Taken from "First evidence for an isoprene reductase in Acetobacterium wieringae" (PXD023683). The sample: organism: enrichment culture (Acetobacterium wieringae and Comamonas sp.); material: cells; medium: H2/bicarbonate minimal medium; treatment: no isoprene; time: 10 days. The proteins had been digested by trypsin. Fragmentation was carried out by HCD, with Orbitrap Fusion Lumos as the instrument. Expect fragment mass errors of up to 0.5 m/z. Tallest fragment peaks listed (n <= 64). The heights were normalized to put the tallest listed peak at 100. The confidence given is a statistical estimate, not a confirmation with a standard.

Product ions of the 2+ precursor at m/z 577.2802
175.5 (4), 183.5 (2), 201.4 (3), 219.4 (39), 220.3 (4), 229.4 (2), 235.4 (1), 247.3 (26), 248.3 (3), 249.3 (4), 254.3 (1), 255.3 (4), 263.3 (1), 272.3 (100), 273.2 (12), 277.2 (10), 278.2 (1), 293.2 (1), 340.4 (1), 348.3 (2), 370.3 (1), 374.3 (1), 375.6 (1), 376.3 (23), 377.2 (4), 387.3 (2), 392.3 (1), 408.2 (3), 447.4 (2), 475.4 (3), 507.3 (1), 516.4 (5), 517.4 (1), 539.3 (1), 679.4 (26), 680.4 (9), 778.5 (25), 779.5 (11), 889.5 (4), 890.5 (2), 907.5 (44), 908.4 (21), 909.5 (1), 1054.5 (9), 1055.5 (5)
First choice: VFEVYEDPR
How sure: confident, 99%
Next best: nothing close
Modifications: none; Molecular formula: C53H76N12O17; Error: +0.6 ppm; Share of listed intensity explained: 84%; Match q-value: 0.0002; Order not shown by the fragments: P8-R9
Annotation: 272.3 -> y2, 907.5 -> y7, 219.4 -> a2, 679.4 -> y5, 247.3 -> b2, 778.5 -> y6, 376.3 -> b3, 908.4 -> y7 isotope, 779.5 -> y6 isotope, 680.4 -> y5 isotope, 1054.5 -> y8, 1055.5 -> y8 isotope, 516.4 -> y4, 377.2 -> b3 isotope, 255.3 -> y2-NH3, 889.5 -> y7-H2O, 475.4 -> b4, 387.3 -> y3, 517.4 -> y4 isotope